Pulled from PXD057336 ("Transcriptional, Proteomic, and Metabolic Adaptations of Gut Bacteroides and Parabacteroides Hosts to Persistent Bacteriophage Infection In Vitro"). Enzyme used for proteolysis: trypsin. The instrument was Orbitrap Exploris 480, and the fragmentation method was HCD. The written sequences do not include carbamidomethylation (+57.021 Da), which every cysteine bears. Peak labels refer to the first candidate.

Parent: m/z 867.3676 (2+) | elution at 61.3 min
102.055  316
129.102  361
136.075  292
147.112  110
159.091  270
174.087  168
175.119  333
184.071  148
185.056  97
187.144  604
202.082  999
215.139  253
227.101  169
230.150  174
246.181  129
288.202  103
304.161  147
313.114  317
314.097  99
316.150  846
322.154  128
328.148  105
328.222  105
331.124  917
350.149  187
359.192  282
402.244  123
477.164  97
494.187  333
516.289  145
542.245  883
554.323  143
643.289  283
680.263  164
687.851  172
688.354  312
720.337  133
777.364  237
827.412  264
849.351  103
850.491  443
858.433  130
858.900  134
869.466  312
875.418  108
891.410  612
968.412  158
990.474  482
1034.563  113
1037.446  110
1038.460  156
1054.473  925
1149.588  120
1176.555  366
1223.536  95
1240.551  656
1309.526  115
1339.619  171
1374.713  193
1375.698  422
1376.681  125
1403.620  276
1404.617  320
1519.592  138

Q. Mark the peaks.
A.
175.119: y1 +R
288.202: y2 +I
402.244: y3 +N
516.289: y4 +N
777.364: y6 +NM[Oxidation]
891.410: y7 +N
1054.473: y8 +Y
1240.551: y9 +W
1403.620: y10 +Y
202.082: b2 +NS
331.124: b3 +E
494.187: b4 +Y
680.263: b5 +W
827.412: y7-CH4SO
990.474: y8-CH4SO
1037.446: y8-NH3
1176.555: y9-CH4SO
1223.536: y9-NH3
1339.619: y10-CH4SO
184.071: b2-H2O
185.056: b2-NH3
313.114: b3-H2O
314.097: b3-NH3
477.164: b4-NH3
174.087: a2
322.154: internal YW-CO
350.149: internal YW
102.055: imm(E)
136.075: imm(Y)
159.091: imm(W)
1404.617: y10 iso1

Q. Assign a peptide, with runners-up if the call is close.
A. NSEYWYNNM[Oxidation]NNIR
Certainty: 99%

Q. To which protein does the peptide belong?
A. DUF4988 domain-containing protein (DWX27_08200, A0A412P9Z9, Bacteroides intestinalis), residues 657 to 669; the same sequence is also encoded elsewhere (other genes: 3).